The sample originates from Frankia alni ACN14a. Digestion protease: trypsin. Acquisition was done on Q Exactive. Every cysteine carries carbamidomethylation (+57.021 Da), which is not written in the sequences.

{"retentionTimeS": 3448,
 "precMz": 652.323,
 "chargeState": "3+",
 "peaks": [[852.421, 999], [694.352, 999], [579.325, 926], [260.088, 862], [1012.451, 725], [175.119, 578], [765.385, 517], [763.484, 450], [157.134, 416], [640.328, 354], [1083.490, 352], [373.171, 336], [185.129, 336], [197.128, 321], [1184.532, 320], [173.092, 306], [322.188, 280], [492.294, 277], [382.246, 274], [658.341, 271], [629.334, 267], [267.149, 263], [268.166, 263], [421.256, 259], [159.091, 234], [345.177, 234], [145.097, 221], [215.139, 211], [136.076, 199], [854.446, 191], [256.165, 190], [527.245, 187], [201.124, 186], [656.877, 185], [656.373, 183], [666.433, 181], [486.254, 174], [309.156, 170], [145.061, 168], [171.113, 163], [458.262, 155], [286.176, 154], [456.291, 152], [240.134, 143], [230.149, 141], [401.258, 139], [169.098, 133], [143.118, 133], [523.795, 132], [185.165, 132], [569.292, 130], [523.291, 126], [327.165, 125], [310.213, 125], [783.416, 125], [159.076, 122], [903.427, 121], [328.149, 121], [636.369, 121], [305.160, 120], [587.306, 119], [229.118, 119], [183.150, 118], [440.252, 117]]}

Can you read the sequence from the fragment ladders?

The precursor has m/z 652.323 and charge 3+, which gives a neutral mass of 1953.947 Da.

y ladder, read from the C-terminal end, beginning with water plus a proton (19.018):
y1 175.119: +156.101 = R
y2 322.188: +147.069 = F
y3 421.256: +99.068 = V
y4 492.294: +71.038 = A
y5 579.325: +87.031 = S
y6 694.352: +115.027 = D
y7 765.385: +71.033 = A
y8 852.421: +87.036 = S
y9 1012.451: +160.030 = C(+57.02)
y10 1083.490: +71.039 = A
y11 1184.532: +101.042 = T
Difference between MH+ and the last y ion: 770.42 = an unassigned stretch

b ladder, starting at 1.007 for a proton, read from the N-terminus:
b2 145.061: +144.054 = a gap that could be G + S
b3 260.088: +115.027 = D
b4 373.171: +113.083 = L/I
b5 486.254: +113.083 = L/I
b6 587.306: +101.052 = T
b7 658.341: +71.035 = A

Between the cleavages of b 658.341 and y 1184.532, by the precursor mass: 113.09 = L/I

From these steps alone: (144.054 Da)DLLTALTACSADSAVFR. L stands for leucine or isoleucine, which have the same mass.

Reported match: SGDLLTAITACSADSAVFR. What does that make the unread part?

- SG: calculated 144.053, observed 144.054
Its calculated mass is 1953.947 Da, and the precursor gives 1953.947.

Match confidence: very high
Fragment ions:
143.118 → AV-CO internal
145.061 → b2
145.097 → TA-CO internal
157.134 → AI-CO internal
159.076 → SA internal
171.113 → AV internal
173.092 → TA internal
175.119 → y1
185.129 → AI internal
197.128 → LT-H2O internal
201.124 → DL-CO internal
215.139 → LT internal
229.118 → DL internal
260.088 → b3
268.166 → LTA-H2O internal
286.176 → LTA internal
305.160 → y2-NH3
322.188 → y2
345.177 → a4
373.171 → b4
421.256 → y3
458.262 → a5
486.254 → b5
492.294 → y4
569.292 → b6-H2O
579.325 → y5
587.306 → b6
640.328 → b7-H2O
658.341 → b7
694.352 → y6
765.385 → y7
852.421 → y8
1012.451 → y9
1083.490 → y10
1184.532 → y11